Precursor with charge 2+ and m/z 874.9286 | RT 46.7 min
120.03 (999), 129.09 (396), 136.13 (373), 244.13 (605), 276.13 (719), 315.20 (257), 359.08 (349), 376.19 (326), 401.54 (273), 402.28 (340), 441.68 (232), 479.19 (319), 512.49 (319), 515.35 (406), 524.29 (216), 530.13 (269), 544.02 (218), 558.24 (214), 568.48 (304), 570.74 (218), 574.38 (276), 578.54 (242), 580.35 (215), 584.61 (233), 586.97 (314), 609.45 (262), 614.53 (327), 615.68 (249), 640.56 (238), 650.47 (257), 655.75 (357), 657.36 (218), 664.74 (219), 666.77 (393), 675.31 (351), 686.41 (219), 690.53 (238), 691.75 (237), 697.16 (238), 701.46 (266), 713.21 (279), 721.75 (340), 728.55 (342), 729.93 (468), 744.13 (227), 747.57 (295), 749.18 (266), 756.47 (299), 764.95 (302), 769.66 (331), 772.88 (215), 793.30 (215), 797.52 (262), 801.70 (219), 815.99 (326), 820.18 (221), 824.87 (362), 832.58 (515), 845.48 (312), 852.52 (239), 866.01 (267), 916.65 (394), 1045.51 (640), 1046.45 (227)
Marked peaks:
ion	m/z
Imm-F	120.03
b2	129.09
y2	244.13
b3	276.13
y3	315.20
a5	376.19
y4	402.28
y5	515.35
b9-H2O	686.41
y8	845.48
p-H2O++	866.01
y9	916.65
y10	1045.51
y10 13C	1046.45
Candidate: AGFAGSGGVEADNTISAPK, 99%
Mods: none
Molecular formula: C74H117N21O28
Error: +2.8 ppm
Neutral mass: 1747.843 Da
Order not fixed by the main ion series: A1-G2, A4-V9, D12-T14, P18-K19

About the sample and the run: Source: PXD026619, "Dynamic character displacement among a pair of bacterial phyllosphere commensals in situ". The study covers Rhizobium sp. Leaf68 and Sphingomonas sp. Leaf257. Peptides were generated by digestion with trypsin. The peptide ions were fragmented by HCD; the mass spectrometer was Orbitrap Fusion. Fragment tolerance: 0.5 m/z.